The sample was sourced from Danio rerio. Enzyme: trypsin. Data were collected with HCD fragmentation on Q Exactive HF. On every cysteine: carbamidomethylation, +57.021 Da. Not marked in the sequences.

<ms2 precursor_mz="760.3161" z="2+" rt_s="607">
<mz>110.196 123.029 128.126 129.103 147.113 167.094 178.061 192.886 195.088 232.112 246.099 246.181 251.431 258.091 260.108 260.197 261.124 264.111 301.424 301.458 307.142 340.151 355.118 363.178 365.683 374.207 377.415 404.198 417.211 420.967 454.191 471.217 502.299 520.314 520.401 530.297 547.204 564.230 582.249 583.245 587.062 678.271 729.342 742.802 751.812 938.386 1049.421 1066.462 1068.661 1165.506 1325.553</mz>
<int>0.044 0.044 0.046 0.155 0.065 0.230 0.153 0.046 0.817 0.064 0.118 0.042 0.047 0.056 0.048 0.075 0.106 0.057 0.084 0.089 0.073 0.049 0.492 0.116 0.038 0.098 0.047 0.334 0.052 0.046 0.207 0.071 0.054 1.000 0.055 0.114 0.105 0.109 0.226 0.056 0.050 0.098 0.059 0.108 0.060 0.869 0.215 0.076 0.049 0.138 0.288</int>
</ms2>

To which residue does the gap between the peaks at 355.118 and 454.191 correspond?
Delta = 99.073; match: valine (V) (residue mass 99.068).

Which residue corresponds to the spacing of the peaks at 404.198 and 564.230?
Peak-to-peak difference 160.032; matches cysteine (C) with carbamidomethylation, residue mass 160.031.

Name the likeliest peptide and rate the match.
GHCVQPYNCPCK - 0.99

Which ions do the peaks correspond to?
y1-H2O (129.103) | y1 (147.113) | a2 (167.094) | b2 (195.088) | int CV-CO (232.112) | int CP (258.091) | int CV (260.108) | int PY (261.124) | y2 (307.142) | b6^2 (340.151) | b3 (355.118) | y3 (404.198) | b4 (454.191) | y4-NH3 (547.204) | y4 (564.230) | b5 (582.249) | y5 (678.271) | p-NH3^2 (751.812) | y7 (938.386) | y8-NH3 (1049.421) | y8 (1066.462) | y9 (1165.506) | y10 (1325.553)

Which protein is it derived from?
Mucin-5B (muc2.1, A0AC58IXE6), residues 814 to 825.